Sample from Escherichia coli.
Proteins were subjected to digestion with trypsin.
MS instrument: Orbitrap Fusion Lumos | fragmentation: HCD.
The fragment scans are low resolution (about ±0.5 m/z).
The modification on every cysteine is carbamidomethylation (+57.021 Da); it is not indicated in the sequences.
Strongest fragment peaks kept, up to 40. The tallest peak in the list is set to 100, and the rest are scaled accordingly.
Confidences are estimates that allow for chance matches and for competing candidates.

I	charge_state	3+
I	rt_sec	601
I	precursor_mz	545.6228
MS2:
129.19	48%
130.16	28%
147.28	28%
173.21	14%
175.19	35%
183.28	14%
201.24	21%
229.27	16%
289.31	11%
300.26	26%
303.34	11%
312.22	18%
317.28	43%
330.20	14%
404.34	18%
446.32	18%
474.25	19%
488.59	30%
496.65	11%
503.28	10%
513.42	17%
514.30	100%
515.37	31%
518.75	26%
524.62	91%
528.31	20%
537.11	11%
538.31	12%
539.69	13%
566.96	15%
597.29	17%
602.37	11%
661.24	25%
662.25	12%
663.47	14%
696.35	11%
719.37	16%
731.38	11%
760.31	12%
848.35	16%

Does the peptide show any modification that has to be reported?
Yes. Modification(s): oxidation on M3.

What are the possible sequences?
- RGM(ox)LKGQESEVTGVK 99%

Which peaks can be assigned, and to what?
{"a(1) or y(1)-H2O": 129.19, "y(1)": 147.28, "y(3)": 303.34, "b(6)^2+": 330.20, "y(4)": 404.34, "b(4)": 474.25, "y(5)": 503.28, "p-H2O^3+": 539.69, "b(10)^2+": 566.96, "b(5)": 602.37, "y(7)": 719.37, "y(8)": 848.35}

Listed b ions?
b4, b5, b6 and b10.

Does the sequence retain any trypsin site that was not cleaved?
The count is 2, after R1 and K5.